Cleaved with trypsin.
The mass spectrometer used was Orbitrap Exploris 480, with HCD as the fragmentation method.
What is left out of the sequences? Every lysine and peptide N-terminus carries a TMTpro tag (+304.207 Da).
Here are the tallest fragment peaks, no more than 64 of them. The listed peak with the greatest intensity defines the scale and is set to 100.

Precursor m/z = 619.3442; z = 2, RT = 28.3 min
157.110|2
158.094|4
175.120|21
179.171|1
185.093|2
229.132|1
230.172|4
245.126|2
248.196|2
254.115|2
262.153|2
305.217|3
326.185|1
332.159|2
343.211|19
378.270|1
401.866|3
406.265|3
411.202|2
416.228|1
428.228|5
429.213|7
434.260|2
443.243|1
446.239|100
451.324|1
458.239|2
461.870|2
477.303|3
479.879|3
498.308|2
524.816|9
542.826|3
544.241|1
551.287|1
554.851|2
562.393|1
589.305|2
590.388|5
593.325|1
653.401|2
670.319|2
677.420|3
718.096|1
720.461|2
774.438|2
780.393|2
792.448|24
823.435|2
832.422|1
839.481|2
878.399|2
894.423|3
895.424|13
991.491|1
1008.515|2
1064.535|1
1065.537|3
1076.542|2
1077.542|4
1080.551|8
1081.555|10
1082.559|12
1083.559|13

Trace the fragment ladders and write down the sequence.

Precursor record: m/z 619.3442 | charge 2+ | neutral mass 1236.674 Da.

y ions in order from the C-terminus, measured from water plus a proton (19.018):
y1 175.120: +156.102 = R
y2 262.153: +87.033 = S
y4 446.239: +184.086 = possibly P + S (order not shown)
y ion 832.422: +386.183 = an unassigned stretch
Beyond the last y ion, up to the whole peptide (MH+): 405.26 = T with the terminal +304.21

b-ion series, N-terminus onward, starting at 1.007 (a proton):
b1 406.265: +405.258 = T with the terminal +304.21
b2 477.303: +71.038 = A
b3 590.388: +113.085 = L/I
b4 677.420: +87.032 = S
b5 792.448: +115.028 = D

So far the sequence reads TALSD[gap 184.086]SR, with masses in place of the unread parts. L is written for L/I.

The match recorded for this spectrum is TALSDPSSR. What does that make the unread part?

Gap 184.086 -> PS (184.085)
Calculated mass 1236.663 Da; observed 1236.674 Da.

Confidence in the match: very high
Peak annotations: y1-H2O (157.11), y1-NH3 (158.09), y1 (175.12), int. PS (185.09), y2-NH3 (245.13), y2 (262.15), intact tag (305.22), y3-NH3 (332.16), a1 (378.27), b1 (406.27), y4-H2O (428.23), y4-NH3 (429.21), y4 (446.24), b2 (477.30), y5-NH3 (544.24), a3 (562.39), b3 (590.39), b4 (677.42), b5-H2O (774.44), b5 (792.45), y8 (832.42)